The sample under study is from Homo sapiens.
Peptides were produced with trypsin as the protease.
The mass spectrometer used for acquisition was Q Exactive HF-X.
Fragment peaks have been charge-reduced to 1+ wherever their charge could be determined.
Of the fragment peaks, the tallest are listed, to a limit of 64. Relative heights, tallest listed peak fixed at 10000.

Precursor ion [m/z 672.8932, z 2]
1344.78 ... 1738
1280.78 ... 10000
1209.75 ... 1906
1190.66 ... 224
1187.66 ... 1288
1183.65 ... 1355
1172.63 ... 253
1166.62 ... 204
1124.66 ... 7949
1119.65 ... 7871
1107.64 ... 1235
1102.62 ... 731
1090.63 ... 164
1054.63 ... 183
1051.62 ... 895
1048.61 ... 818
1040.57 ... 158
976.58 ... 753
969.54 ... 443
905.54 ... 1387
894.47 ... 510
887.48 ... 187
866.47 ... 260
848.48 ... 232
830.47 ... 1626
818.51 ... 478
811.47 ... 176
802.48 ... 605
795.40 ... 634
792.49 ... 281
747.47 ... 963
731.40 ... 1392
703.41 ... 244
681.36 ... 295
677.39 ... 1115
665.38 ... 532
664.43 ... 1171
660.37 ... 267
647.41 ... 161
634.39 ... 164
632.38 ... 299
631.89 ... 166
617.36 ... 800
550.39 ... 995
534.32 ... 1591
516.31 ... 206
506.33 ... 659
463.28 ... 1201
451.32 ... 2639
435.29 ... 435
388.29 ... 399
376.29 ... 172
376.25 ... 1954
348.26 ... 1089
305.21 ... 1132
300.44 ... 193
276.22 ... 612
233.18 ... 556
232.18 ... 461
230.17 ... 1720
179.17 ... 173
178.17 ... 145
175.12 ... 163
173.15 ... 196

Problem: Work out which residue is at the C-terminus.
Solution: Lysine, symbol K.

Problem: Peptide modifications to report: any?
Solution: Yes. Reportable: a TMTpro tag on the N-terminus, oxidation on M4 and a TMTpro tag on K7.

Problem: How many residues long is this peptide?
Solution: Number of residues: 7.

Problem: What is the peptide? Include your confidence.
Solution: {"(tmtpro)-ASAM(ox)NVK(tmtpro)": "99%"}

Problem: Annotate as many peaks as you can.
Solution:
305.21 → intact tag
348.26 → a(1)
376.25 → b(1)
435.29 → a(2)
451.32 → y(1)
463.28 → b(2)
506.33 → a(3)
516.31 → b(3)-H2O
534.32 → b(3)
550.39 → y(2)
617.36 → b(4)-CH4SO
647.41 → y(3)-NH3
664.43 → y(3)
681.36 → b(4)
731.40 → b(5)-CH4SO
747.47 → y(4)-CH4SO
795.40 → b(5)
811.47 → y(4)
818.51 → y(5)-CH4SO
830.47 → b(6)-CH4SO
866.47 → a(6)
894.47 → b(6)
905.54 → y(6)-CH4SO
969.54 → y(6)
1344.78 → p

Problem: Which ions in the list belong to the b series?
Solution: b1, b2, b3, b4, b5 and b6.

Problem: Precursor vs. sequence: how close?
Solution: Error -0.7 ppm vs. calculated m/z 672.8937.

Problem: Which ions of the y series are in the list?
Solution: y1, y2, y3, y4 and y6.